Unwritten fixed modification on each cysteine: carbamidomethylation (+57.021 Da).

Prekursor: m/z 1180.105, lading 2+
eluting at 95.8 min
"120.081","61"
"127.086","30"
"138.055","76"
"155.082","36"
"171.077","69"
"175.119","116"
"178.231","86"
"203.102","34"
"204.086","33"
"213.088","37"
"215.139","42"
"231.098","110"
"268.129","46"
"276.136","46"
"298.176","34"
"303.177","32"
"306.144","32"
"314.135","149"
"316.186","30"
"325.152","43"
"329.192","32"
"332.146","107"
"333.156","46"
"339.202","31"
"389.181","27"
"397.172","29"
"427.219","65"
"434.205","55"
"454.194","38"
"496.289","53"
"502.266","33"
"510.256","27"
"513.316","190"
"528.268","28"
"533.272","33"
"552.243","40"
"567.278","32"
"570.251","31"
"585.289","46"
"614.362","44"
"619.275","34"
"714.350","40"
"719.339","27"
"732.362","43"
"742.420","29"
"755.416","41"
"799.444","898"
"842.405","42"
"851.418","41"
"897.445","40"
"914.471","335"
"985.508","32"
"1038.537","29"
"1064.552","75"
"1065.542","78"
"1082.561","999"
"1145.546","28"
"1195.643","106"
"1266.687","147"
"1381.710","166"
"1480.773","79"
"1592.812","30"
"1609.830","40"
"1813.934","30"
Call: TETITGFQVDAVP(+15.99)ANGQTPIQR 25%
Identified fragments:
"120.081","61" immonium F
"127.086","30" ?
"138.055","76" ?
"155.082","36" ?
"171.077","69" ?
"175.119","116" y1
"178.231","86" ?
"203.102","34" a2
"204.086","33" ?
"213.088","37" b2-H2O
"215.139","42" ?
"231.098","110" b2
"268.129","46" ?
"276.136","46" ?
"298.176","34" int(TIT-H2O)
"303.177","32" y2
"306.144","32" int(TGF)
"314.135","149" b3-H2O
"316.186","30" int(TIT)
"325.152","43" ?
"329.192","32" ?
"332.146","107" b3
"333.156","46" int(GFQ)
"339.202","31" int(PIQ)
"389.181","27" ?
"397.172","29" ?
"427.219","65" b4-H2O
"434.205","55" int(TGFQ)
"454.194","38" ?
"496.289","53" y4-NH3
"502.266","33" ?
"510.256","27" ?
"513.316","190" y4
"528.268","28" b5-H2O
"533.272","33" ?
"552.243","40" ?
"567.278","32" ?
"570.251","31" ?
"585.289","46" b6-H2O
"614.362","44" y5
"619.275","34" ?
"714.350","40" ?
"719.339","27" ?
"732.362","43" b7-H2O
"742.420","29" y6
"755.416","41" ?
"799.444","898" y7
"842.405","42" ?
"851.418","41" ?
"897.445","40" ?
"914.471","335" ?
"985.508","32" ?
"1038.537","29" ?
"1064.552","75" ?
"1065.542","78" ?
"1082.561","999" ?
"1145.546","28" b11-H2O
"1195.643","106" ?
"1266.687","147" ?
"1381.710","166" ?
"1480.773","79" ?
"1592.812","30" y15-NH3
"1609.830","40" y15
"1813.934","30" y17

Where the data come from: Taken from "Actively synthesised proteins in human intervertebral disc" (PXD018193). Biological source: Homo sapiens. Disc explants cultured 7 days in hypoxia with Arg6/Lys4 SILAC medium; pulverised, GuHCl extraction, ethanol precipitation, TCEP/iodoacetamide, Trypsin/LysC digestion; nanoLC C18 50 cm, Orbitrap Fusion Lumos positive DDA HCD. Experimental condition: material: nucleus pulposus; clinical group: adolescent idiopathic scoliosis (young, non-degenerated); treatment: ex vivo explant culture with heavy arginine and lysine in hypoxia (1% oxygen); time: 7 days; medium: arginine- and lysine-free alpha-MEM with 10% dialysed FBS, Arg6 and Lys4. Protease used: trypsin. MS/MS on Orbitrap Fusion Lumos, fragmentation by HCD.